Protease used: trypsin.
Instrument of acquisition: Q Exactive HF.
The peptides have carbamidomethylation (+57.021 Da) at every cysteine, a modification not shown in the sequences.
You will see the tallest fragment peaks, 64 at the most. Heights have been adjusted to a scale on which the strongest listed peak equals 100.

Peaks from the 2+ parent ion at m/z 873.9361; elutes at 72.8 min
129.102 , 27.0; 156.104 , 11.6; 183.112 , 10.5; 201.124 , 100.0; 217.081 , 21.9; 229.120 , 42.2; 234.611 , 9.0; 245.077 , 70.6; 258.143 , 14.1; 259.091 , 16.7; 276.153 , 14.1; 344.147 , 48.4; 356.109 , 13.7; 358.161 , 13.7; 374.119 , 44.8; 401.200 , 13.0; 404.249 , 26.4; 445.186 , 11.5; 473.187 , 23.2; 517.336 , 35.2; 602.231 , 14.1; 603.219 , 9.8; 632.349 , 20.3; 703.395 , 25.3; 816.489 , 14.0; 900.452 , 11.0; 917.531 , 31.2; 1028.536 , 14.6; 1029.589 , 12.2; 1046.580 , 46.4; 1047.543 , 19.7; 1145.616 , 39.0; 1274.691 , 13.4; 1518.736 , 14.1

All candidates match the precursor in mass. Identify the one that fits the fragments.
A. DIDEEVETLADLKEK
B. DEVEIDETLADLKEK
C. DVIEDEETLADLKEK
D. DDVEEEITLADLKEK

A: DIDEEVETLADLKEK.

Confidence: almost certain, 99%
Fragment annotation: 129.102 (y1-H2O), 201.124 (a2), 217.081 (internal-DE-CO), 229.120 (b2), 245.077 (internal-DE), 258.143 (y2-H2O), 259.091 (internal-EE), 276.153 (y2), 344.147 (b3), 356.109 (internal-DEE-H2O), 358.161 (internal-IDE), 374.119 (internal-DEE), 401.200 (internal-TLAD), 404.249 (y3), 473.187 (b4), 517.336 (y4), 602.231 (b5), 632.349 (y5), 703.395 (y6), 816.489 (y7), 917.531 (y8), 1046.580 (y9), 1274.691 (y11), 1518.736 (y13)